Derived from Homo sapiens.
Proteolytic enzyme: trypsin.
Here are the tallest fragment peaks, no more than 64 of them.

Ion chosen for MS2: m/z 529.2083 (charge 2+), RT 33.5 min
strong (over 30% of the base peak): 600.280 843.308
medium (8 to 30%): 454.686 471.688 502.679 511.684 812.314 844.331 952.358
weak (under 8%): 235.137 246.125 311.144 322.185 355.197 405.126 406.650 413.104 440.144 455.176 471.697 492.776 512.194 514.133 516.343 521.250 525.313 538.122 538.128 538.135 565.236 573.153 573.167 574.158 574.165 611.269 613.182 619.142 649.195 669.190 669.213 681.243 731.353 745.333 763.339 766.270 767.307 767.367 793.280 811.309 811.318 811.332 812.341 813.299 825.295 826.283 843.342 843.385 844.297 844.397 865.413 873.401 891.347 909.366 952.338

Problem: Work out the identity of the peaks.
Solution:
| m/z | ion |
|---|---|
| 322.185 | y2 |
| 600.280 | y4 |
| 843.308 | y5 |
| 471.688 | y6 2+ |
| 573.153 | b4 |
| 825.295 | y5-H2O |
| 826.283 | y5-NH3 |
| 669.190 | Y(ph)DYF internal |

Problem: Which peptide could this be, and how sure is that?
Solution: DVY(ph)DYFR, probability 98%

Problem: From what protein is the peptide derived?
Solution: Protein farnesyltransferase/geranylgeranyltransferase type-1 subunit alpha (FNTA, P49354), residues 98 to 104.

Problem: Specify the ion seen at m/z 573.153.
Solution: The ion b4 gives the peak at m/z 573.153; it corresponds to the first 4 residues (DVYD), charge 1+.